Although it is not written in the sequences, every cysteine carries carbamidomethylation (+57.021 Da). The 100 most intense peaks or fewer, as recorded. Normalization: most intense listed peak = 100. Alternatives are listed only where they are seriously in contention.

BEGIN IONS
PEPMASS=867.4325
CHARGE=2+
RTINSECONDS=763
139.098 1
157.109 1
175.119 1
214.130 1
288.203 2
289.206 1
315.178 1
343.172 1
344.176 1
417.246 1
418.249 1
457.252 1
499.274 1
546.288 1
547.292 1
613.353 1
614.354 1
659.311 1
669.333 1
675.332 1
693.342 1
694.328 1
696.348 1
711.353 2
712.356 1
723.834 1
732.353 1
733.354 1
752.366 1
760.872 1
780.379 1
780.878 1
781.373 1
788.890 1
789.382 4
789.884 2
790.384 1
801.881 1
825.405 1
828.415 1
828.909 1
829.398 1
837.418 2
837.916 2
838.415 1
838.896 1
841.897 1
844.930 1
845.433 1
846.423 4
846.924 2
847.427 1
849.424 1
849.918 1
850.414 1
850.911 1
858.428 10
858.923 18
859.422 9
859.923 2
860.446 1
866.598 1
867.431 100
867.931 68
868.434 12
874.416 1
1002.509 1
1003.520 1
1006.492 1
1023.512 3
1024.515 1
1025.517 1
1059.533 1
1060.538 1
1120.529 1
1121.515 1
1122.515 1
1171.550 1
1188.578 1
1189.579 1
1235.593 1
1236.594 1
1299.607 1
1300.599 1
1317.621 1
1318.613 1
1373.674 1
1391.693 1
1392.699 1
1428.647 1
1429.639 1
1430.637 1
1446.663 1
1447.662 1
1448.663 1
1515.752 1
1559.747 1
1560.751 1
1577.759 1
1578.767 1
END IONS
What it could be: {"RGERPDYKGEEELR": 0.99}
PTMs: none
From protein: Serine/arginine repetitive matrix protein 2 (SRRM2, Q9UQ35)
Residues: 30-43
Organism: Homo sapiens
Observed mass: 1732.850 Da
Residues the ladder does not order: P5-D6
Ions assigned: 175.119 is y(1) | 288.203 is y(2) | 417.246 is y(3) | 546.288 is y(4) | 675.332 is y(5) | 732.353 is y(6) | 860.446 is y(7) | 1023.512 is y(8) | 1235.593 is y(10) | 1391.693 is y(11) | 696.348 is y(11)^2 | 760.872 is y(12)^2 | 1577.759 is y(13) | 789.382 is y(13)^2 | 214.130 is b(2) | 343.172 is b(3) | 499.274 is b(4) | 711.353 is b(6) | 874.416 is b(7) | 1002.509 is b(8) | 1059.533 is b(9) | 1188.578 is b(10) | 1317.621 is b(11) | 659.311 is b(11)^2 | 1446.663 is b(12) | 723.834 is b(12)^2 | 1559.747 is b(13) | 780.379 is b(13)^2 | 157.109 is y(1)-H2O | 1006.492 is y(8)-NH3 | 1120.529 is y(9)-H2O | 1121.515 is y(9)-NH3 | 1373.674 is y(11)-H2O | 693.342 is b(6)-H2O | 694.328 is b(6)-NH3 | 1171.550 is b(10)-NH3 | 1299.607 is b(11)-H2O | 1300.599 is b(11)-NH3 | 1428.647 is b(12)-H2O | 1429.639 is b(12)-NH3 | 315.178 is a(3) | 846.423 is a(7) | 858.428 is precursor-H2O^2 | 858.923 is precursor-NH3^2 | 867.431 is precursor^2 | 289.206 is y(2) M+1 | 344.176 is b(3) M+1 | 418.249 is y(3) M+1 | 547.292 is y(4) M+1 | 712.356 is b(6) M+1 | 733.354 is y(6) M+1 | 780.878 is b(13)^2 M+1 | 781.373 is b(13)^2 M+2 | 789.884 is y(13)^2 M+1 | 790.384 is y(13)^2 M+2 | 847.427 is a(7) M+1 | 859.422 is precursor-NH3^2 M+1 | 859.923 is precursor-NH3^2 M+2 | 867.931 is precursor^2 M+1 | 868.434 is precursor^2 M+2 | 1003.520 is b(8) M+1 | 1024.515 is y(8) M+1 | 1025.517 is y(8) M+2 | 1060.538 is b(9) M+1 | 1122.515 is y(9)-NH3 M+1 | 1189.579 is b(10) M+1 | 1236.594 is y(10) M+1 | 1318.613 is b(11) M+1 | 1392.699 is y(11) M+1 | 1430.637 is b(12)-NH3 M+1 | 1447.662 is b(12) M+1 | 1448.663 is b(12) M+2 | 1560.751 is b(13) M+1 | 1578.767 is y(13) M+1

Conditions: Organism: Homo sapiens. The sample: strain: HEK293T; material: cells; treatment: MAGED2 wild type bait; genotype: MAGED2 wild type. Digested with trypsin. Fragmentation: HCD.